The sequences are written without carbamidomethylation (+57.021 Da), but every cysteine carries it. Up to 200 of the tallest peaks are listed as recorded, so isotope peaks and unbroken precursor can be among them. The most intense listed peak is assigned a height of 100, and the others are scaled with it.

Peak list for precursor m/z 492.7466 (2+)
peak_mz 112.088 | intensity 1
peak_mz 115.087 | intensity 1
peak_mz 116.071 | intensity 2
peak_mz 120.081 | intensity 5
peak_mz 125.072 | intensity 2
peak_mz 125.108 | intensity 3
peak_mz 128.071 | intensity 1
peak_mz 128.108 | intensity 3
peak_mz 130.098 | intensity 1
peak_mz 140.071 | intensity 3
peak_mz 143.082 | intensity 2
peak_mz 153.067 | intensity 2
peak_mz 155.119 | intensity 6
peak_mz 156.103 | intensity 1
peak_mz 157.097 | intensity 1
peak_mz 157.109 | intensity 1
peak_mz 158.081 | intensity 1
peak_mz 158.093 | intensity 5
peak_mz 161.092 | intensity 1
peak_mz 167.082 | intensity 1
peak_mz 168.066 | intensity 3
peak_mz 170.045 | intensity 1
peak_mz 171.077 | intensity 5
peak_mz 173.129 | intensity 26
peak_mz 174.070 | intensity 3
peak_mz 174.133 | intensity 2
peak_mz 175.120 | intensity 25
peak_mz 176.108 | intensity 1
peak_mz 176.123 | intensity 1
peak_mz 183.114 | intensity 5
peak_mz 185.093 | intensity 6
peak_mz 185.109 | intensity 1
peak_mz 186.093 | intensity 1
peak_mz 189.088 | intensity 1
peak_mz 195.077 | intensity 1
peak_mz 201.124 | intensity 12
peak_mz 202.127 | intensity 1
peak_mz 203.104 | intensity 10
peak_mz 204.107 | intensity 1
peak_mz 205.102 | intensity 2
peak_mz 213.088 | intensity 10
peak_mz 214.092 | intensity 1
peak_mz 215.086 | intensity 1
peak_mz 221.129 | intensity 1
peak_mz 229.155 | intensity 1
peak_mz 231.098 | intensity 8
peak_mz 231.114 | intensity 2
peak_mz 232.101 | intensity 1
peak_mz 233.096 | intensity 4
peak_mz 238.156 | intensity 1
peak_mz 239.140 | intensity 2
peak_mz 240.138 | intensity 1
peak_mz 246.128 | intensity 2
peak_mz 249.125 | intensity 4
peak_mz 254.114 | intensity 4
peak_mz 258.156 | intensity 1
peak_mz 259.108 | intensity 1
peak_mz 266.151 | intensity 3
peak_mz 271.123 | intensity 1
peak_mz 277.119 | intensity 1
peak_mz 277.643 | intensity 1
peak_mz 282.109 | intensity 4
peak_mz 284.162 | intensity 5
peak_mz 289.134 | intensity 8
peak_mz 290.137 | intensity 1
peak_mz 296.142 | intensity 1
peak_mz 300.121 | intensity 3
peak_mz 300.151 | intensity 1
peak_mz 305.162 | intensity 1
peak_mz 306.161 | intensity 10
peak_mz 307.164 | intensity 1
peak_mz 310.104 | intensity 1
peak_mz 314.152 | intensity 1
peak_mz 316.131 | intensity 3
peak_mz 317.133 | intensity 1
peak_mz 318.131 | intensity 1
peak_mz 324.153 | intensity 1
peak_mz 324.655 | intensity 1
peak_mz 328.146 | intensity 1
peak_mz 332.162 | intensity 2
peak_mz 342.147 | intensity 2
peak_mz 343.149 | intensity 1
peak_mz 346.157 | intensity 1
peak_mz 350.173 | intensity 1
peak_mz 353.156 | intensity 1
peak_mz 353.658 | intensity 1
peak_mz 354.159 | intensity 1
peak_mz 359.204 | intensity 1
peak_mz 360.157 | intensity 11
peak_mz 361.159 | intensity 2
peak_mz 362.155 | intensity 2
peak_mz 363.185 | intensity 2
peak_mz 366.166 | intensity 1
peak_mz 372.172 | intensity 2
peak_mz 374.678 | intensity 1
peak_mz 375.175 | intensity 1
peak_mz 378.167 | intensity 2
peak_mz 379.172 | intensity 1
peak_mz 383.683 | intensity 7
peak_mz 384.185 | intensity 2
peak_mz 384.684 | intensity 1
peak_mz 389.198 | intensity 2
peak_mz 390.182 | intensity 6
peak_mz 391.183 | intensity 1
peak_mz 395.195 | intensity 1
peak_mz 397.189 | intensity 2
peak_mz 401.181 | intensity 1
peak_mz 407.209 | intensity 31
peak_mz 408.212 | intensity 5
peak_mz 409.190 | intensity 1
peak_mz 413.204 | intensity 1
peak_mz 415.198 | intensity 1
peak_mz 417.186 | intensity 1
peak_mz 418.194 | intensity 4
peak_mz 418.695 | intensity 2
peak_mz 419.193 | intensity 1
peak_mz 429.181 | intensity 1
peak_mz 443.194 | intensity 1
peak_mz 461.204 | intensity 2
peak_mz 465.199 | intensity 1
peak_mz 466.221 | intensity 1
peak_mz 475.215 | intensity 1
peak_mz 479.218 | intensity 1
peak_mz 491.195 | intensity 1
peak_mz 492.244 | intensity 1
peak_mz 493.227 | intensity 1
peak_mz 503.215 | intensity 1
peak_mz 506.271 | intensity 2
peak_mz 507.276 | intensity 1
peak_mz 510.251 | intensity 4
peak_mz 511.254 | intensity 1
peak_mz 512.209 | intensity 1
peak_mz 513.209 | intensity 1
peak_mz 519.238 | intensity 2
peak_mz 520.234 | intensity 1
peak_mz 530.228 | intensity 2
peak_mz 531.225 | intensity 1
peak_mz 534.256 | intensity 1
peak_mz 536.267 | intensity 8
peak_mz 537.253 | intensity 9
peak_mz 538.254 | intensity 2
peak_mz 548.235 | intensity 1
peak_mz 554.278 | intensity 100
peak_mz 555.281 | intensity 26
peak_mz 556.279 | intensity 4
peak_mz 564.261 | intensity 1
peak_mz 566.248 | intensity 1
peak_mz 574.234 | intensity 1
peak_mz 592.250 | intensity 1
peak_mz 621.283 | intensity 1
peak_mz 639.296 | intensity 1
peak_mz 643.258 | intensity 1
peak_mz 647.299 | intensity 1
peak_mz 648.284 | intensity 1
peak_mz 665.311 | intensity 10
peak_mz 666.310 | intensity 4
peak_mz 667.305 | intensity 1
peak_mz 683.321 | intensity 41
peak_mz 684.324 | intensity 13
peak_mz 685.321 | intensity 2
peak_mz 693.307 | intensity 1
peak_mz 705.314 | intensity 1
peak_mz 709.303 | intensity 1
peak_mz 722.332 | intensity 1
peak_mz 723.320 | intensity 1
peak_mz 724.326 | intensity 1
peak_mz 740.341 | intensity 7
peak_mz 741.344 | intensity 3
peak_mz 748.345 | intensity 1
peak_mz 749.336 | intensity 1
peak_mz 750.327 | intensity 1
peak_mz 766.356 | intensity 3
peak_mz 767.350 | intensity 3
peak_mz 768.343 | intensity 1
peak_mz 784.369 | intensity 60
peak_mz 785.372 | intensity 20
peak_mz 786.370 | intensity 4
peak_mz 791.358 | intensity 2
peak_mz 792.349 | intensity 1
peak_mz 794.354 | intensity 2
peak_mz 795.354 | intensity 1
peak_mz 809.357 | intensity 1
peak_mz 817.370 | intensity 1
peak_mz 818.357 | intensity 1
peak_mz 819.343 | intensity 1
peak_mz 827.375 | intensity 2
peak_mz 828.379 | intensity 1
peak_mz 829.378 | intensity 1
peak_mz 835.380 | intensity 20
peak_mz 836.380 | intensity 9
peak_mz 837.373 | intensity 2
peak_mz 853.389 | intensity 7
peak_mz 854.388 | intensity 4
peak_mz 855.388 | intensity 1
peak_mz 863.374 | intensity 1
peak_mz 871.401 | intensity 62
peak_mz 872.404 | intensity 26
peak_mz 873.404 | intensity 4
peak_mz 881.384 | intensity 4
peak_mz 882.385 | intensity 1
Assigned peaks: [(175.120, "y1 +R"), (306.161, "y2 +M"), (407.209, "y3 +T"), (554.278, "y4 +F"), (277.643, "y4^2"), (683.321, "y5 +E"), (784.369, "y6 +T"), (871.401, "y7 +S"), (201.124, "b2 +IS"), (157.109, "y1-H2O"), (158.093, "y1-NH3"), (289.134, "y2-NH3"), (389.198, "y3-H2O"), (390.182, "y3-NH3"), (536.267, "y4-H2O"), (537.253, "y4-NH3"), (665.311, "y5-H2O"), (766.356, "y6-H2O"), (767.350, "y6-NH3"), (383.683, "y6-H2O^2"), (853.389, "y7-H2O"), (183.114, "b2-H2O"), (284.162, "b3-H2O"), (413.204, "b4-H2O"), (173.129, "a2"), (161.092, "internal ST-CO"), (171.077, "internal ST-H2O"), (189.088, "internal ST"), (203.104, "internal TE-CO"), (205.102, "internal TM-CO"), (213.088, "internal TE-H2O"), (215.086, "internal TM-H2O"), (221.129, "internal FT-CO"), (231.098, "internal TE"), (231.114, "internal FT-H2O"), (233.096, "internal TM"), (249.125, "internal FT"), (259.108, "internal EF-H2O"), (277.119, "internal EF"), (300.121, "internal STE-H2O"), (318.131, "internal STE"), (360.157, "internal TEF-H2O"), (378.167, "internal TEF"), (465.199, "internal STEF"), (479.218, "internal TEFT"), (112.088, "immonium R-NH3"), (120.081, "immonium F"), (174.133, "a2+i"), (176.123, "y1+i"), (202.127, "b2+i"), (204.107, "internal TE-CO+i"), (214.092, "internal TE-H2O+i"), (232.101, "internal TE+i"), (290.137, "y2-NH3+i"), (307.164, "y2+i"), (361.159, "internal TEF-H2O+i"), (379.172, "internal TEF+i"), (384.185, "y6-H2O^2+i"), (384.684, "y6-H2O^2+2i"), (391.183, "y3-NH3+i"), (408.212, "y3+i"), (538.254, "y4-NH3+i"), (555.281, "y4+i"), (556.279, "y4+2i"), (666.310, "y5-H2O+i"), (684.324, "y5+i"), (685.321, "y5+2i"), (785.372, "y6+i"), (786.370, "y6+2i"), (854.388, "y7-H2O+i"), (855.388, "y7-H2O+2i"), (872.404, "y7+i"), (873.404, "y7+2i")]
Call: ISTEFTMR (confident, 99%)
Elemental formula: C42H69N11O14S
Mass error: +4.1 ppm
Share of listed intensity explained: 78%
Backbone bonds with an ion: 7 of 7
From protein: Alpha-globin transcription factor CP2 (TFCP2, Q12800)
Protein's organism: Homo sapiens
Measured neutral mass: 983.479 Da

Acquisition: This one is from Homo sapiens. Ion dissociation was performed by HCD.